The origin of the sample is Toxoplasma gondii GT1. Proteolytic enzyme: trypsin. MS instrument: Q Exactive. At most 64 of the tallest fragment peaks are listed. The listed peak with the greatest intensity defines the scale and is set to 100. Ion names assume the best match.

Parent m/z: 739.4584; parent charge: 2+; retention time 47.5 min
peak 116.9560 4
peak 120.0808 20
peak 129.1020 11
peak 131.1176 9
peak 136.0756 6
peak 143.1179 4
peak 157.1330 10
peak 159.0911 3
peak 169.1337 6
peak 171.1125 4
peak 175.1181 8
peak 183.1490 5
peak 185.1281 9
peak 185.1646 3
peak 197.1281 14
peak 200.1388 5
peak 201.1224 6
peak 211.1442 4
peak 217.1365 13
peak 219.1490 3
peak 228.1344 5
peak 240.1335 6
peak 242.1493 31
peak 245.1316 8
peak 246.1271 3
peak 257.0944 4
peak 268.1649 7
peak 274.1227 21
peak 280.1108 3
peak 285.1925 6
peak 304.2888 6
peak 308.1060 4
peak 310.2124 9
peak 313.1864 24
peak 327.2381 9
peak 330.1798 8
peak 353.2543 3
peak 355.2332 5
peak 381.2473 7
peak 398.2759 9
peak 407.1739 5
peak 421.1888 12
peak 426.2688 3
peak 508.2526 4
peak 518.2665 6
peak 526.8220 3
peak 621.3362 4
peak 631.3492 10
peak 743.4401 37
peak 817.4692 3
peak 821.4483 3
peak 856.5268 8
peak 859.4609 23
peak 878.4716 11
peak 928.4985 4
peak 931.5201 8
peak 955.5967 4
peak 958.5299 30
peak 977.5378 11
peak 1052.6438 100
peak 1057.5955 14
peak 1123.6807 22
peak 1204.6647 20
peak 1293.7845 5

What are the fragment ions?
175.12 -> y1 +R, 743.44 -> y7, 856.53 -> y8 +I, 955.60 -> y9 +V, 1052.64 -> y10 +P, 526.82 -> y10++, 1123.68 -> y11 +A, 1293.78 -> y13 +GL, 185.13 -> b2 +AI, 242.15 -> b3 +G, 355.23 -> b4 +L, 426.27 -> b5 +A, 157.13 -> a2, 327.24 -> a4, 398.28 -> a5, 268.16 -> internal APV, 310.21 -> internal PVI, 381.25 -> internal LAPV

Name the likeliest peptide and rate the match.
AIGLAPVIPLSASLR (firm)
Probably mixed in: LC[Carbamidomethyl]FVVDIINQTR [z=2] - 274.12 -> b2, 421.19 -> b3, 518.27 -> y4, 631.35 -> y5, 859.46 -> y7, 958.53 -> y8, 1057.60 -> y9, 1204.66 -> y10